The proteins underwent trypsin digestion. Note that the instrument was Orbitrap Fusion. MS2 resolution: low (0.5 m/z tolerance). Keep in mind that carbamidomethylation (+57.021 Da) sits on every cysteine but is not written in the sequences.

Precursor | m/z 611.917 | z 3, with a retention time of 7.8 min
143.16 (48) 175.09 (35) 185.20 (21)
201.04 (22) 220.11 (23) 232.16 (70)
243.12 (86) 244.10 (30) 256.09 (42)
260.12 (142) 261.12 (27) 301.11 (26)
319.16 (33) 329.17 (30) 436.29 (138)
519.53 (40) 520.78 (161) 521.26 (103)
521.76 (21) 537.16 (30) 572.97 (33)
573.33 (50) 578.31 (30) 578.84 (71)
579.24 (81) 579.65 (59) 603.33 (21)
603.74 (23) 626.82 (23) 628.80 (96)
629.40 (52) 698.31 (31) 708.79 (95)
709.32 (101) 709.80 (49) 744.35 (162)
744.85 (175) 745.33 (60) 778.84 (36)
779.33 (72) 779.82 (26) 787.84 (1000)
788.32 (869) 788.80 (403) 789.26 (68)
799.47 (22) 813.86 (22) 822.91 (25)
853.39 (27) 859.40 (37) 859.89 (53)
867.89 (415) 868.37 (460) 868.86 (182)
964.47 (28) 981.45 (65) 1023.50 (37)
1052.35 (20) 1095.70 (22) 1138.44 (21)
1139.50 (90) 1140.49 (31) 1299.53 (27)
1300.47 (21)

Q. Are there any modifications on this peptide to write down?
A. Modifications to report: none.

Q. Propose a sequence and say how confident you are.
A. VCSACTDGREFDCTR
Chance of being right: 99%

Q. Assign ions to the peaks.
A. 175.09 y1, 232.16 a2, 243.12 b2-NH3, 260.12 b2, 319.16 a3, 329.17 b3-H2O, 436.29 y3, 520.78 y8 2+, 579.24 y14 3+, 628.80 y10 2+, 698.31 y5, 708.79 y11 2+, 744.35 y12 2+, 787.84 y13 2+, 867.89 y14 2+